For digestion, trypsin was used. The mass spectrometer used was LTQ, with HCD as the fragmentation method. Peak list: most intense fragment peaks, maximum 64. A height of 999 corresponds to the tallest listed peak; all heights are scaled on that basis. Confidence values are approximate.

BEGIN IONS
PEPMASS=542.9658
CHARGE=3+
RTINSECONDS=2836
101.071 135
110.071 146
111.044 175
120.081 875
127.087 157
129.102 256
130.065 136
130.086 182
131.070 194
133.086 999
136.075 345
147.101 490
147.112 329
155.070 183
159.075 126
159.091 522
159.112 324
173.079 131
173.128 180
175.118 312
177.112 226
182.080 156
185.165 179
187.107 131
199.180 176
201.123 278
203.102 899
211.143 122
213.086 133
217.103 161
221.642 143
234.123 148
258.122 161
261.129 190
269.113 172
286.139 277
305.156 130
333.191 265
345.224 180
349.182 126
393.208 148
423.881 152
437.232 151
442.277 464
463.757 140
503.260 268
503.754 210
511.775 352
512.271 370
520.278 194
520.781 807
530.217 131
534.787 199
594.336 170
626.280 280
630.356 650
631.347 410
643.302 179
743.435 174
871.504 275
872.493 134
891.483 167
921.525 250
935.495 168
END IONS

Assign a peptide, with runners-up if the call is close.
{"QGTENLLGALSTPAVR": "confident"}

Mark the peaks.
101.071 = a1 | 175.118 = y1 | 221.642 = y4++ | 345.224 = y3 | 442.277 = y4 | 530.217 = b5 | 626.280 = b6-NH3 | 630.356 = y6 | 643.302 = b6 | 743.435 = y7 | 871.504 = y9

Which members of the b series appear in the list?
b5 and b6.